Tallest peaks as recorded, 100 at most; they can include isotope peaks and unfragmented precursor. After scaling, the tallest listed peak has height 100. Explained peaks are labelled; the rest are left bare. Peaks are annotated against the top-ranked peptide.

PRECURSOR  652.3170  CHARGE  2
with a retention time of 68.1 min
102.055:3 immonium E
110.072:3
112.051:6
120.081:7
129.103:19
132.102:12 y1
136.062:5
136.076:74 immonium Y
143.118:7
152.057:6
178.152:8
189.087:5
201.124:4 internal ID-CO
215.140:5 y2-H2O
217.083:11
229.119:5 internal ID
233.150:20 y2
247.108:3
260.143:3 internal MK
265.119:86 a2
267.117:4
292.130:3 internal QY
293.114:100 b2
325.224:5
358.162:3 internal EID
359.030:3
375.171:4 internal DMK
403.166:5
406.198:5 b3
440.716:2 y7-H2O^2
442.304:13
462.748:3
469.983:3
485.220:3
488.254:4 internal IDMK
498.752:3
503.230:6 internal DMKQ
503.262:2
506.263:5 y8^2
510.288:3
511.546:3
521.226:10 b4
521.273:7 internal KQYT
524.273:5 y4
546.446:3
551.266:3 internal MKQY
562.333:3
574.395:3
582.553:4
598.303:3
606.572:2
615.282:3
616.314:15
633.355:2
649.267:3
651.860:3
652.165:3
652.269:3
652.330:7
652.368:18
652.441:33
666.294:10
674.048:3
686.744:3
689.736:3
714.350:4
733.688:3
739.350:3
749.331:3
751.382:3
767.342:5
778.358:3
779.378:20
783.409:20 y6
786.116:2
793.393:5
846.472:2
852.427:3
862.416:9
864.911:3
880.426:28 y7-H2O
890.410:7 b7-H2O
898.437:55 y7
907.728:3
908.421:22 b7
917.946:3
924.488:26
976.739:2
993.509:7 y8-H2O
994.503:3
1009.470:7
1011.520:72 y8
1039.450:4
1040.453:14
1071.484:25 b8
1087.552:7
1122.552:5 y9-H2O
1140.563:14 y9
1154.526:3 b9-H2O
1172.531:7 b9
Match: YEIDMKQYTL
ID confidence: 99%
Formula: C59H90N12O19S
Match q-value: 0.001
Species: Homo sapiens
Measured neutral mass: 1302.619 Da
Residues whose order the peaks leave open: M5-K6

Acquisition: Biological source: Homo sapiens. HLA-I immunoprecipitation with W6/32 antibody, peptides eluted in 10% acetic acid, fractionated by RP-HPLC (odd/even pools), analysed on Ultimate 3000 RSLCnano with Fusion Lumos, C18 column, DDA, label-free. Sample details: strain: ECN90 beta-cell line; material: pancreatic beta cells; treatment: interferon-alpha; fraction: odd HPLC fractions pool. Protease treatment was omitted before the peptides were measured.